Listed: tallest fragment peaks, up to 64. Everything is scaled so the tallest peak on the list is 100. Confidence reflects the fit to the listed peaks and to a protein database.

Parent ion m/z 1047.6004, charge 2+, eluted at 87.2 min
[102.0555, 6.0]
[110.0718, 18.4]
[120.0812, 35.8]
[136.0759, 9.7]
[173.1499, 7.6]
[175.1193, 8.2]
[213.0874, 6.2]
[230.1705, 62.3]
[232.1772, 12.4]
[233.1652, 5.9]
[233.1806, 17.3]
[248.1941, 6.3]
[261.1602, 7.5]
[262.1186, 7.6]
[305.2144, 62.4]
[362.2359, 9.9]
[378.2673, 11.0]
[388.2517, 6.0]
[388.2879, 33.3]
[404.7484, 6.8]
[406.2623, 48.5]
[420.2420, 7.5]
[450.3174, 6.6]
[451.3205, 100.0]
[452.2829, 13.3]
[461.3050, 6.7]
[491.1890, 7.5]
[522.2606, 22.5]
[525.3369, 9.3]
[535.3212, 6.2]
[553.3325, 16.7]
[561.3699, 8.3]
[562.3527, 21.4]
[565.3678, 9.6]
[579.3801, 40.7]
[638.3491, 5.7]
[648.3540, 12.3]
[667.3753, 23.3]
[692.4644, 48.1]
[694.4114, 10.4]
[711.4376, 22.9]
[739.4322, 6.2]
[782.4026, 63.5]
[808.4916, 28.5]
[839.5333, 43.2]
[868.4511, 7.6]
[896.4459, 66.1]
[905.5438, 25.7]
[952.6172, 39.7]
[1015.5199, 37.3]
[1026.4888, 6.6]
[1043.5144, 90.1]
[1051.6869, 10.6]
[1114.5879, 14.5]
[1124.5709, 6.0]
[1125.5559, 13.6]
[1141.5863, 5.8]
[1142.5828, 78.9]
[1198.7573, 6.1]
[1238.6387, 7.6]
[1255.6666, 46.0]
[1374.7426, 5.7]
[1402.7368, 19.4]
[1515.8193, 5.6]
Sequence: (tmtpro)-TFNDNFVLFLQK(tmtpro), probability 0.99
Modifications: a TMTpro tag on the N-terminus and a TMTpro tag on K12 | Chemical formula: C87[13C]14H154N18[15N]4O25 | Theoretical neutral mass: 2093.1807 Da | Error: +2.7 ppm | Share of listed intensity explained: 72% | Protein match: Cytochrome P450 1A2 (Cyp1a2, P00186) | Protein positions: 254-265 | Measured neutral mass: 2093.186 Da | Order not shown by the fragments: none
Fragment matches:
[102.0555, 6.0] = ?
[110.0718, 18.4] = ?
[120.0812, 35.8] = immonium F
[136.0759, 9.7] = ?
[173.1499, 7.6] = ?
[175.1193, 8.2] = ?
[213.0874, 6.2] = ?
[230.1705, 62.3] = ?
[232.1772, 12.4] = ?
[233.1652, 5.9] = int(LF-CO)
[233.1806, 17.3] = ?
[248.1941, 6.3] = ?
[261.1602, 7.5] = int(LF)
[262.1186, 7.6] = int(FN)
[305.2144, 62.4] = tag ion
[362.2359, 9.9] = ?
[378.2673, 11.0] = a1
[388.2517, 6.0] = ?
[388.2879, 33.3] = ?
[404.7484, 6.8] = ?
[406.2623, 48.5] = b1
[420.2420, 7.5] = ?
[450.3174, 6.6] = ?
[451.3205, 100.0] = y1
[452.2829, 13.3] = ?
[461.3050, 6.7] = ?
[491.1890, 7.5] = int(FNDN)
[522.2606, 22.5] = ?
[525.3369, 9.3] = a2
[535.3212, 6.2] = b2-H2O
[553.3325, 16.7] = b2
[561.3699, 8.3] = y2-H2O
[562.3527, 21.4] = y2-NH3
[565.3678, 9.6] = ?
[579.3801, 40.7] = y2
[638.3491, 5.7] = ?
[648.3540, 12.3] = ?
[667.3753, 23.3] = b3
[692.4644, 48.1] = y3
[694.4114, 10.4] = ?
[711.4376, 22.9] = ?
[739.4322, 6.2] = ?
[782.4026, 63.5] = b4
[808.4916, 28.5] = ?
[839.5333, 43.2] = y4
[868.4511, 7.6] = a5
[896.4459, 66.1] = b5
[905.5438, 25.7] = ?
[952.6172, 39.7] = y5
[1015.5199, 37.3] = a6
[1026.4888, 6.6] = b6-NH3
[1043.5144, 90.1] = b6
[1051.6869, 10.6] = y6
[1114.5879, 14.5] = a7
[1124.5709, 6.0] = b7-H2O
[1125.5559, 13.6] = b7-NH3
[1141.5863, 5.8] = ?
[1142.5828, 78.9] = b7
[1198.7573, 6.1] = y7
[1238.6387, 7.6] = b8-NH3
[1255.6666, 46.0] = b8
[1374.7426, 5.7] = a9
[1402.7368, 19.4] = b9
[1515.8193, 5.6] = b10

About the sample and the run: The sample was obtained from Mus musculus. Recorded for this sample: run type: fraction series; material: liver; fraction: 15. The protease used was trypsin. Instrument = Orbitrap Exploris 480; fragmentation = HCD.